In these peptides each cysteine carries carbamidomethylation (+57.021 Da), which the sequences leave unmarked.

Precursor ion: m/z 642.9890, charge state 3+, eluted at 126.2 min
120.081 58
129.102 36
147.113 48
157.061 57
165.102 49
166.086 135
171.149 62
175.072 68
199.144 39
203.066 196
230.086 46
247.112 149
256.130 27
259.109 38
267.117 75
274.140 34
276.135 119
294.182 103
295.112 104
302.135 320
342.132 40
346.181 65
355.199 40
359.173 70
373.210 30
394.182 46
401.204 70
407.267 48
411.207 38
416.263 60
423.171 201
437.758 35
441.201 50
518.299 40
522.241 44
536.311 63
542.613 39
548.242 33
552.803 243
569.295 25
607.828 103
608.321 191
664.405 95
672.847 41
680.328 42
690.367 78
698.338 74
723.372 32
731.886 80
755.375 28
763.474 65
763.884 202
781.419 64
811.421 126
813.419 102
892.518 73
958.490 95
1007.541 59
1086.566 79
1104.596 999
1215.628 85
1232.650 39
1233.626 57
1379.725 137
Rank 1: SDVVM[+15.9949]FQPDEVKEIFK (prob. 0.99)
Mods: oxidation on M5
Chemical formula: C87H135N19O28S
Theoretical neutral mass: 1925.9445 Da
Mass error: +0.4 ppm
Matched intensity: 83%
Assigned peaks: {"y1 +K": 147.113, "y2 +F": 294.182, "y3 +I": 407.267, "y4 +E": 536.311, "y5 +K": 664.405, "y6 +V": 763.474, "y7 +E": 892.518, "y8 +D": 1007.541, "y9 +P": 1104.596, "y9(2+)": 552.803, "y10 +Q": 1232.650, "y11 +F": 1379.725, "y11(2+)": 690.367, "y12(2+) +M[+15.9949]": 763.884, "y13(2+) +V": 813.419, "y13(3+)": 542.613, "b2 +SD": 203.066, "b3 +V": 302.135, "b4 +V": 401.204, "b5 +M[+15.9949]": 548.242, "y1-H2O": 129.102, "y4-H2O": 518.299, "y7-H2O(2+)": 437.758, "y10-NH3": 1215.628, "y10-H2O(2+)": 607.828, "y10-NH3(2+)": 608.321, "y12-CH4SO(2+)": 731.886, "y12-NH3(2+)": 755.375, "y13-CH4SO(2+)": 781.419, "a2": 175.072, "a3": 274.140, "a4": 373.210, "internal VV-CO": 171.149, "internal VV": 199.144, "internal VM[+15.9949]": 247.112, "internal M[+15.9949]F-CO": 267.117, "internal FQ": 276.135, "internal M[+15.9949]F": 295.112, "internal PDE": 342.132, "internal VVM[+15.9949]": 346.181, "internal VM[+15.9949]F": 394.182, "internal M[+15.9949]FQ": 423.171, "internal PDEV": 441.201, "internal VM[+15.9949]FQ": 522.241, "internal PDEVK": 569.295, "internal PDEVKE": 698.338, "imm(F)": 120.081}

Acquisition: The sample was taken from Caenorhabditis elegans. Sample details: material: whole body; genotype: wild type; treatment: Pseudomonas lurida MYb11; time: 12 h post L4 (young adult); medium: peptone-free medium plates. Protein cleavage by trypsin. Instrument used: Orbitrap Fusion Lumos. Fragmentation used: HCD.